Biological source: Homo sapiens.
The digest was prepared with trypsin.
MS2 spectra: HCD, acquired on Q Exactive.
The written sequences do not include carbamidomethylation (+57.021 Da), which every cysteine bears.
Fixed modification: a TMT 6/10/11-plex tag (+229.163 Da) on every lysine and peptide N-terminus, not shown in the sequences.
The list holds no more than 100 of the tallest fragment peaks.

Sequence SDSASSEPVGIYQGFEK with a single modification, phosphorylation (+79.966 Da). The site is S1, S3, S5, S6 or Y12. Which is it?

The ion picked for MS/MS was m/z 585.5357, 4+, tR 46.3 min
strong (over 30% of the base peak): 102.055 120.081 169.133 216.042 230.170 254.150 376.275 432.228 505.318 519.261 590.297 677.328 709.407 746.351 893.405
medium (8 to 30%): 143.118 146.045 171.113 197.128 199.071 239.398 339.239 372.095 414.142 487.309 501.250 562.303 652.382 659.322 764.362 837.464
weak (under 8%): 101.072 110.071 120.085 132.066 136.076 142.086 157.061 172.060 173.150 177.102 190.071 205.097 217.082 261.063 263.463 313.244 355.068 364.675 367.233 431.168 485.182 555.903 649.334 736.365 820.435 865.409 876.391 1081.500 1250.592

Supporting ion data: b6 at 764.362, b7 at 893.405 and y8 at 1250.592. Fit: Y12, not S6. On the basis of b5 at 677.328, b6 at 764.362 and b7 at 893.405, the site that fits is Y12, not S5. There is a fit between b3 at 519.261, b4 at 590.297 and b5 at 677.328 and Y12, and none between b3 at 519.261, b4 at 590.297 and b5 at 677.328 and S3. The modified residue is Y12: SDSASSEPVGIY(ph)QGFEK.

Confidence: 99%
Matched peaks: immonium Q 101.072; immonium E 102.055; immonium F 120.081; immonium Y 136.076; internal GI-CO 143.118; internal PV-CO 169.133; internal GI 171.113; internal GF-CO 177.102; internal PV 197.128; internal SE-H2O 199.071; internal GF 205.097; immonium Y(ph) 216.042; internal SE 217.082; whole tag 230.170; internal PVG 254.150; internal PVGI 367.233; internal Y(ph)Q 372.095; y1 376.275; internal GIY(ph) 414.142; b2 432.228; internal IY(ph)Q 485.182; y2-H2O 487.309; b3-H2O 501.250; y2 505.318; b3 519.261; a4 562.303; b4 590.297; a5 649.334; y3 652.382; b5-H2O 659.322; b5 677.328; y4 709.407; a6 736.365; b6-H2O 746.351; b6 764.362; y5-NH3 820.435; y5 837.464; a7 865.409; b7 893.405; y8 1250.592